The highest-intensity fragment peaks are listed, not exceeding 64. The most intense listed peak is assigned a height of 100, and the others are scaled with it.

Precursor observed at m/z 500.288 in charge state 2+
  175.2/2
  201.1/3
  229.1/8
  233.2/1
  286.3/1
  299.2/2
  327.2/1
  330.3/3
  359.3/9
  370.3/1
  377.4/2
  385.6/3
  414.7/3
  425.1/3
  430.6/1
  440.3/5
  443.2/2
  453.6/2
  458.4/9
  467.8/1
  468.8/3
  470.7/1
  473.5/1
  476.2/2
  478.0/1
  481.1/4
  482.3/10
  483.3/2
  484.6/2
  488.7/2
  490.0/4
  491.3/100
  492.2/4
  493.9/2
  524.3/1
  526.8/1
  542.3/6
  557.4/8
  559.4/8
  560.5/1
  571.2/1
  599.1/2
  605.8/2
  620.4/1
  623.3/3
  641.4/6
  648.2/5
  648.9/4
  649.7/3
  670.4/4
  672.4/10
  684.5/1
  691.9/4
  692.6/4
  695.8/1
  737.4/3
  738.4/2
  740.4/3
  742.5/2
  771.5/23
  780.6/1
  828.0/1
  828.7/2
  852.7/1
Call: VETLVVPDK
P(correct): 99%
Other candidates: n/a
Mods: none | Elemental formula: C45H78N10O15 | Monoisotopic mass: 998.5648 Da | Share of listed intensity explained: 58% | Cleavages seen: 5 of 8 | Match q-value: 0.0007 | Precursor neutral mass: 998.561 Da | Residues whose order the peaks leave open: V1-E2, P7-K9
Peak assignments: 359.3 [y3], 458.4 [y4], 557.4 [y5], 670.4 [y6], 771.5 [y7], 229.1 [b2], 330.3 [b3], 542.3 [b5], 641.4 [b6], 440.3 [y4-H2O], 623.3 [b6-H2O], 201.1 [a2], 491.3 [parent-H2O++]

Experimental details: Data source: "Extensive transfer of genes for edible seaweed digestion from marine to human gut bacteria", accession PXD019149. Biological source: Bacteroides thetaiotaomicron. Conditions of this sample: strain: 3731. Peptides were generated by digestion with trypsin. Precursors were fragmented using CID; instrument: LTQ Orbitrap Classic. The fragment scans are low resolution (about ±0.5 m/z).